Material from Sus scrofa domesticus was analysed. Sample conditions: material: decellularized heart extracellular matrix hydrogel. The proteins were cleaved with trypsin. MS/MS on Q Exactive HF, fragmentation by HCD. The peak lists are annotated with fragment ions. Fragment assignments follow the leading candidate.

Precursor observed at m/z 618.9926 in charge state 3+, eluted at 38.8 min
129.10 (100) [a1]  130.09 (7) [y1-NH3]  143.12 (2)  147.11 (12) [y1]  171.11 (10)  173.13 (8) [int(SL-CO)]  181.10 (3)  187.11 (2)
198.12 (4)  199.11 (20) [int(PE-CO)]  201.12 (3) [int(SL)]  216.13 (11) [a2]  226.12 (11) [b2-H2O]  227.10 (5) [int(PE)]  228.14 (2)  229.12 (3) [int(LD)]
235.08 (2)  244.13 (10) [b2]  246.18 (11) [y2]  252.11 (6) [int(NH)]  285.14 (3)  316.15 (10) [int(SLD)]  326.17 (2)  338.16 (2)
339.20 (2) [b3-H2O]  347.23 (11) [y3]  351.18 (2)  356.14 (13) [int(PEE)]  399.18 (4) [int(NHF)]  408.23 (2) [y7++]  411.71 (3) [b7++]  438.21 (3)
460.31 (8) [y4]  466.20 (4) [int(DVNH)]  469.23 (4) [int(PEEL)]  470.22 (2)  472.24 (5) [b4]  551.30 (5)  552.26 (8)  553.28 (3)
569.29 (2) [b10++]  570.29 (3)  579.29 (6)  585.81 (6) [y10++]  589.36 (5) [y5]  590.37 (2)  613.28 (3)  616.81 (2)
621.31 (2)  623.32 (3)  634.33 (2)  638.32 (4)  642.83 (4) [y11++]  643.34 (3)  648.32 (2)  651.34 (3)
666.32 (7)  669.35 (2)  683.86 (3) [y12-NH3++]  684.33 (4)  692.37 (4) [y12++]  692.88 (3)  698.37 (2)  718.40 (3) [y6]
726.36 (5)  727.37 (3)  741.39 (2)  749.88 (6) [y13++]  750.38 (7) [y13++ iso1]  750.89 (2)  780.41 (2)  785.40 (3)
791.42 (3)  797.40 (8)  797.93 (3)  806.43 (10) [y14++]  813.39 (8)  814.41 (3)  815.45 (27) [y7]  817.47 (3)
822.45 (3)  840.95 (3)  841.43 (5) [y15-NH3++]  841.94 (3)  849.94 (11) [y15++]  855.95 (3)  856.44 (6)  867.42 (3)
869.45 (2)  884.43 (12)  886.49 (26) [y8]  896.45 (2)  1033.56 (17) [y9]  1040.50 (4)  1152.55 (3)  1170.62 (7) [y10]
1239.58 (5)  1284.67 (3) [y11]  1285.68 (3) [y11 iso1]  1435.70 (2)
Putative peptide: (+57.02)-VSLDVNHFAPEELTVK, probability 85%
Bond coverage: 15 of 15
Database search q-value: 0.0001
Residues whose order the peaks leave open: none